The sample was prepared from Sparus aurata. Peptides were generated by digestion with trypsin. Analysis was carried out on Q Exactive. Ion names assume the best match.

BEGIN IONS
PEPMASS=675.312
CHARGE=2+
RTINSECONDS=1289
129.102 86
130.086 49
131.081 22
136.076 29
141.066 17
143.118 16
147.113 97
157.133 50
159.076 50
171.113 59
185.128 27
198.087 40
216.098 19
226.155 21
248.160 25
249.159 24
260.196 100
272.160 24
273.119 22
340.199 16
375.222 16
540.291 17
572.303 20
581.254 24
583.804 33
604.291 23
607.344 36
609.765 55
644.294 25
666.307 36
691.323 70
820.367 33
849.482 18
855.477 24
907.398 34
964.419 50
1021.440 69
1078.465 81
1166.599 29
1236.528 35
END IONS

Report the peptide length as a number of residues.
14 residues.

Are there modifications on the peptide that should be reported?
None to report.

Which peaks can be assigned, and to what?
y1 +K at 147.11, y2 +I at 260.20, y3 +D at 375.22, y5 +ND at 604.29, y6 +S at 691.32, y7 +E at 820.37, y8 +S at 907.40, y9 +G at 964.42, y10 +G at 1021.44, y11 +G at 1078.47, y13 +GT at 1236.53, b2 +IG at 171.11, b3 +T at 272.16, y1-H2O at 129.10, y1-NH3 at 130.09, y12-H2O^2 at 581.25, y13-H2O^2 at 609.77, a2 at 143.12, precursor-H2O^2 at 666.31, GT-CO internal at 131.08, GT-H2O internal at 141.07, GT internal at 159.08, GTG-H2O internal at 198.09, GTG internal at 216.10, GTGG internal at 273.12

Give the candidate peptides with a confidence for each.
IGTGGGSESNDDIK (prob. 99%)

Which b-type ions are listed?
b2 and b3.